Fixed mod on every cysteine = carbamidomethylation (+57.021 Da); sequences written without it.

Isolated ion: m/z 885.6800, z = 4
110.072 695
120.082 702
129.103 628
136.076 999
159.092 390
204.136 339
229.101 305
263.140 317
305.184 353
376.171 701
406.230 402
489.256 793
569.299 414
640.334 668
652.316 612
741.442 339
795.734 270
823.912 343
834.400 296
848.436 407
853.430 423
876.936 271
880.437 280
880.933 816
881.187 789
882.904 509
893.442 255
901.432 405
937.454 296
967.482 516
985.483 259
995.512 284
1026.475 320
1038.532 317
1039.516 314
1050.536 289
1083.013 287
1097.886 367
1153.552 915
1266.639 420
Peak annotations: 204.136 is y(2) | 305.184 is y(3) | 406.230 is y(4) | 569.299 is y(5) | 640.334 is y(6) | 853.430 is y(8) | 967.482 is y(9) | 1038.532 is y(10) | 1153.552 is y(11) | 1266.639 is y(12) | 129.103 is y(1)-H2O | 881.187 is p-H2O(4+) | 110.072 is H immonium | 120.082 is F immonium | 136.076 is Y immonium | 159.092 is W immonium
Proposed sequence: [Acetyl]-M[Oxidation]GFLYLTFYGHTWQVQDKIDANNVAYTTGK, probability 0.85
Molecular formula: C163H235N39O48S; Monoisotopic mass: 3538.6867 Da; From protein: Gamma-butyrobetaine dioxygenase (BBOX1, O75936); Location: 169-198; Species: Homo sapiens; Neutral mass: 3538.691 Da; Order taken from the database: M1-K18, N23-V24, G29-K30

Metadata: organism=Homo sapiens. Enzyme used for proteolysis: trypsin. Fragmented using HCD.